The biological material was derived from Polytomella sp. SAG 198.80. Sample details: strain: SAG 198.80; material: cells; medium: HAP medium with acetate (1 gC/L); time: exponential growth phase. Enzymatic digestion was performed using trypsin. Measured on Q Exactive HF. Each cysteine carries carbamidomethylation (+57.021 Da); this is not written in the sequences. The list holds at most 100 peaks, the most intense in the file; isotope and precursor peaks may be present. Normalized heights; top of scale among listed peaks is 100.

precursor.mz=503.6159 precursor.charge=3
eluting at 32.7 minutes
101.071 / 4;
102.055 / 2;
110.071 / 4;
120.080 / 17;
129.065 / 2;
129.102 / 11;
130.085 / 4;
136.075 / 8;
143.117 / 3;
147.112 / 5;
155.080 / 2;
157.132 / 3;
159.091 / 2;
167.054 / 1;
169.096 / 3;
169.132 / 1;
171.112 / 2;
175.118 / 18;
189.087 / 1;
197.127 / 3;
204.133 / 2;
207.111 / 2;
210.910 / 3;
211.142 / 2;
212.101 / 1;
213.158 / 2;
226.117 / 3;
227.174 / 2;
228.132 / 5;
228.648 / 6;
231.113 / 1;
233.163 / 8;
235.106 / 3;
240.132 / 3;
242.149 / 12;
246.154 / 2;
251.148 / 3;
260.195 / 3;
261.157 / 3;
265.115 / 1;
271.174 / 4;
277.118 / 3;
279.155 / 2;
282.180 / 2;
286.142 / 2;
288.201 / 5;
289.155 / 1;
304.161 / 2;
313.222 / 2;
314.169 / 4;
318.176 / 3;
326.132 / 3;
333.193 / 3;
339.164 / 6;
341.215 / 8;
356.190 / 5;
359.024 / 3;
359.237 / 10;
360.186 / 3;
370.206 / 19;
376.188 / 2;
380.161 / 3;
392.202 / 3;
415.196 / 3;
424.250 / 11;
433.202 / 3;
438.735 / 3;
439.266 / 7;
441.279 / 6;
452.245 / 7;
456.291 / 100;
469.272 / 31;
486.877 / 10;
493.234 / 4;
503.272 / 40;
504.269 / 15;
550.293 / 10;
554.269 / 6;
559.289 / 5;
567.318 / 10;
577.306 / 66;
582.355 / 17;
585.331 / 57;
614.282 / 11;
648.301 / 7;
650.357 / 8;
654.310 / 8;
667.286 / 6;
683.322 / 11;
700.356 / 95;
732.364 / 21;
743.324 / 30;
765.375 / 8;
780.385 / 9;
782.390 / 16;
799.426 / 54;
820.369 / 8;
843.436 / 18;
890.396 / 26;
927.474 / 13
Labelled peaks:
y1 +R	175.118
y2 +I	288.201
y3 +A	359.237
y4 +P	456.291
y4 2+	228.648
y5 +E	585.331
y6 +D	700.356
y7 +V	799.426
y8 +Q	927.474
b2 +AG	129.065
b3 +I	242.149
b4 +Q	370.206
b5 +V	469.272
b6 +I	582.355
y2-NH3	271.174
y4-NH3	439.266
y5-H2O	567.318
b5-NH3	452.245
a2	101.071
a5	441.279
internal GI-CO	143.117
internal PA	169.096
internal GI	171.112
internal VI	213.158
internal QV	228.132
internal PAI	282.180
internal IQV	341.215
Imm-E	102.055
Ranked matches:
#1 AGIQVIQVDEPAIR	confident, 99%
Modified residues: none
Mass error: -6.6 ppm
Explained intensity: 49%
Order not shown by the fragments: A1-G2